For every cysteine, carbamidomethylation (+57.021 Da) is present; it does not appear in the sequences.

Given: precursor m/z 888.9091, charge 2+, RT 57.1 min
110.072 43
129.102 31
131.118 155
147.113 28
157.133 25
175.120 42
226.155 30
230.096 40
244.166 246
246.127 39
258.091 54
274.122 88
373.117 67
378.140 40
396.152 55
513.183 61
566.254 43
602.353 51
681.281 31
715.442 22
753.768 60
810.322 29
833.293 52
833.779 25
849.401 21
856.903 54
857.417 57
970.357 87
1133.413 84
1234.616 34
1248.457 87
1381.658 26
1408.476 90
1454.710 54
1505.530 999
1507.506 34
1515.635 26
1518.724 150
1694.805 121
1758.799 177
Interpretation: EEHM[+15.9949]DQEFISASLPK
Probability: 0.99
Mods: oxidation on M4; Protein match: MIP05510p (CG12973, Q9VP43); Observed mass: 1775.804 Da; Order not shown by the fragments: M4-F8, S10-L13
Annotated peaks:
y1	147.113
y2	244.166
y6	602.353
y7	715.442
y12	1381.658
y13	1518.724
b3	396.152
y1-H2O	129.102
y2-H2O	226.155
b3-H2O	378.140
b13-H2O	1515.635
imm. H	110.072
Likely interfering peptide: LCPCDYCEDEFDR [z=2] - y1 175.120, b2 274.122, y4 566.254, y5 681.281, y6 810.322, y7 970.357, y9 1248.457, y10 1408.476, y11 1505.530

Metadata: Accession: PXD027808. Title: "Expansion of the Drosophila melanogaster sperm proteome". This one is from Drosophila melanogaster. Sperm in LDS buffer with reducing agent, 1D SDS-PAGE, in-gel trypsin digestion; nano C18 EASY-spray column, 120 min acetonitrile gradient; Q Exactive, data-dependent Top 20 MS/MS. Sample conditions: strain: w1118; material: sperm from seminal vesicles; time: 7 days old; medium: cornmeal medium. The proteins had been digested by trypsin. Instrument used: Q Exactive.